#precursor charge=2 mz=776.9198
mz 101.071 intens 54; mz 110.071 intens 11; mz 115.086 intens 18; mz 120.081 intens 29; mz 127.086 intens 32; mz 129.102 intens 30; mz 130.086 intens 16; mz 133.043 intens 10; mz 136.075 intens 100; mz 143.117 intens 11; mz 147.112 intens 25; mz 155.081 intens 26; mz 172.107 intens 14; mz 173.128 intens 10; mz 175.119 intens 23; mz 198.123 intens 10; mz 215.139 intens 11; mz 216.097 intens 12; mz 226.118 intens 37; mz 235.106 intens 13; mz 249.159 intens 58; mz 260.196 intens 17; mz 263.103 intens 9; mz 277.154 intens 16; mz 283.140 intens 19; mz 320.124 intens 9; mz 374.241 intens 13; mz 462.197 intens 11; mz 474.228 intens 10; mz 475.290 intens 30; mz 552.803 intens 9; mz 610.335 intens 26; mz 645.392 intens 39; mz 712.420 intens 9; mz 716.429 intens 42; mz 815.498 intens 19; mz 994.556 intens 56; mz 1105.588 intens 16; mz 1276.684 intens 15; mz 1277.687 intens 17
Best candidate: no reliable match

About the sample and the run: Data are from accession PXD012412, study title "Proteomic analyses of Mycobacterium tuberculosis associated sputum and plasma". Species listed for the study: Mycobacterium tuberculosis and Homo sapiens. The sample: extract: FASP tryptic digest. Proteins were proteolysed with trypsin. The fragmentation method was HCD, and the measurements were made on Q Exactive.